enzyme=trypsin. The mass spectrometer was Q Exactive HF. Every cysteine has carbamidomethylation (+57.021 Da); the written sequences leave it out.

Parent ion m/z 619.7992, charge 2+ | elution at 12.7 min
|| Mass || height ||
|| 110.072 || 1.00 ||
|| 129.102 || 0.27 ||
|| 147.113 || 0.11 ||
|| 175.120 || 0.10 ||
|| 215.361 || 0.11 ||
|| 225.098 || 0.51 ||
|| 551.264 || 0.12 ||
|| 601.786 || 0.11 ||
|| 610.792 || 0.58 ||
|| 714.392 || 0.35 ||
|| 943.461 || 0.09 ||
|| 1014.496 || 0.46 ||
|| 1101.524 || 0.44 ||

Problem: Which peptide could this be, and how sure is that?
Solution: HSANDKFYTR
Estimated confidence: firm, 99%

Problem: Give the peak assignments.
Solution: 110.072 = imm H, 175.120 = y(1), 225.098 = b(2), 551.264 = y(9)++, 610.792 = p-H2O++, 714.392 = y(5), 943.461 = y(7), 1014.496 = y(8), 1101.524 = y(9)

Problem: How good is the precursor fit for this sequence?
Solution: Theoretical m/z 619.7993; mass error -0.1 ppm.

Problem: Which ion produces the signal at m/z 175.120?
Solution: m/z: 175.120 | Ion: y(1) | Description: the last residue (R), charge 1+

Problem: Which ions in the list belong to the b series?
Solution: b2.